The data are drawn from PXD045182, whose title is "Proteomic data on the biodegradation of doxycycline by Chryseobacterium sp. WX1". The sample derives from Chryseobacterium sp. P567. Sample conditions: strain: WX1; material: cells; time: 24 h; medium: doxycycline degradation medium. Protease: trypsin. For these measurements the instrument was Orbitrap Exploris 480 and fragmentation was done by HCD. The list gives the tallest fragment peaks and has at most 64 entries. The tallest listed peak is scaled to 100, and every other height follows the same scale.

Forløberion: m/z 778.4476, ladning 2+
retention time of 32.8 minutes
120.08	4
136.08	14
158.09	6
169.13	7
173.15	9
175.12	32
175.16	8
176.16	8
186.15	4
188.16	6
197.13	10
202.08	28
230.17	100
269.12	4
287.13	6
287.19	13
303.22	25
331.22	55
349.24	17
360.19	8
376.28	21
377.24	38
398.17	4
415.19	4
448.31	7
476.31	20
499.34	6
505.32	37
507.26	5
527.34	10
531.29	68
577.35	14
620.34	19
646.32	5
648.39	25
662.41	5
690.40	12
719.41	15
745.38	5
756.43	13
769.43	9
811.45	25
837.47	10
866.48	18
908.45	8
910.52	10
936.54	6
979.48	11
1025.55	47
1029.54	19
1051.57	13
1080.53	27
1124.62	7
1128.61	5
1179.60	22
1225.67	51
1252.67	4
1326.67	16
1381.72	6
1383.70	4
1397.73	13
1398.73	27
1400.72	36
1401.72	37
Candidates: {"[+229.1629]-TPVYFVDEK[+229.1629]": "90%"}
Modified residues: a TMT 6/10/11-plex tag on the N-terminus and a TMT 6/10/11-plex tag on K9 | Formula: C68[13C]8H116N12[15N]2O20 | Precursor error: +6.9 ppm | Intensity explained: 41% | Stretches of unproven order: none
Explained peaks: y1 376.28, y2 505.32, y3 620.34, y4 719.41, y5 866.48, y6 1029.54, y7 1128.61, y8 1225.67, b1 331.22, b3 527.34, b4 690.40, b5 837.47, b6 936.54, b7 1051.57, a1 303.22, a3 499.34, a4 662.41, prec-H2O(2+) 769.43, internal PVY 360.19, internal PVYF 507.26, immonium F 120.08, immonium Y 136.08, tag ion 230.17